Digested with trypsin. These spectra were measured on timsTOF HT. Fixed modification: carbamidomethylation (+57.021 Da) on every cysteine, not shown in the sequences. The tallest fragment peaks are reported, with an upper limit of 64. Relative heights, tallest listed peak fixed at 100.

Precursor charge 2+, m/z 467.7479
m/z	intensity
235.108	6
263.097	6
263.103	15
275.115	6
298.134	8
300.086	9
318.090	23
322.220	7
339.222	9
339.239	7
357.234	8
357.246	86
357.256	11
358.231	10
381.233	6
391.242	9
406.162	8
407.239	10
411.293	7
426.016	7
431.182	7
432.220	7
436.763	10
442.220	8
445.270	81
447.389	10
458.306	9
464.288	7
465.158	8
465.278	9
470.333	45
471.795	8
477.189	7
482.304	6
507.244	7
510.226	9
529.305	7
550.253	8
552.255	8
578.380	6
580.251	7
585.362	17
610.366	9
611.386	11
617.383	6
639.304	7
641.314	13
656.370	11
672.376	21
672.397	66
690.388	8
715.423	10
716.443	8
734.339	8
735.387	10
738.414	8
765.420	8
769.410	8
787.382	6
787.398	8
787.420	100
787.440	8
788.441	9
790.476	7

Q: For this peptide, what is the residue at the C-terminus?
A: Lysine, symbol K.

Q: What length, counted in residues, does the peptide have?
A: A total of 8 residues.

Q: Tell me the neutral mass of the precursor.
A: 933.481 Da, the result of (m/z minus 1.00728) times 2.

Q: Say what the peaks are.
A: {"y3 +PIK": 357.246, "y4 +I": 470.333, "y5 +D": 585.362, "y6 +S": 672.397, "y7 +D": 787.420, "b2 +FD": 263.103, "b4 +SD": 465.158, "y3-H2O": 339.239, "y7-H2O": 769.410, "a2": 235.108}

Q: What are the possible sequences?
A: FDSDIPIK
Estimated confidence: 0.99

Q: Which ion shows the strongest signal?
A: The annotation at m/z 787.420 is y7, which stands for the last 7 residues (DSDIPIK), charge 1+.

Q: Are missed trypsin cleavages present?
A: No site was missed.

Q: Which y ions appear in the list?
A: y3, y4, y5, y6 and y7.